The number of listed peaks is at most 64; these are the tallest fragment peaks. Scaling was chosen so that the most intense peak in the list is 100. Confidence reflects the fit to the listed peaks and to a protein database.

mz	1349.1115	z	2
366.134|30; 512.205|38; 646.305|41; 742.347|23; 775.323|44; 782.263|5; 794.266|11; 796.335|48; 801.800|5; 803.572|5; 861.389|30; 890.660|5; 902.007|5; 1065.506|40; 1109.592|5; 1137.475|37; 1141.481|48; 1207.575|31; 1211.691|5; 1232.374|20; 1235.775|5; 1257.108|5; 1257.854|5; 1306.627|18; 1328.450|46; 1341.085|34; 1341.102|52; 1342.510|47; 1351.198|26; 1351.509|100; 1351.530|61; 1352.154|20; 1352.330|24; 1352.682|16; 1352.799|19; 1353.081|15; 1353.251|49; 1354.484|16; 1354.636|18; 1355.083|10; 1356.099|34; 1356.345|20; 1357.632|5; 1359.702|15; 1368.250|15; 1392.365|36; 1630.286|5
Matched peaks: y5 646.305, b10 1207.575, b6 742.347, b11 1306.627
Sequence: LQQENEQHSLVC[+57.0215]EQLSQENQQK
Est. probability: 60%

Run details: Sample conditions: organism: Macaca fascicularis; material: sperm. Proteolysis was carried out with trypsin. Note that the instrument was timsTOF Pro.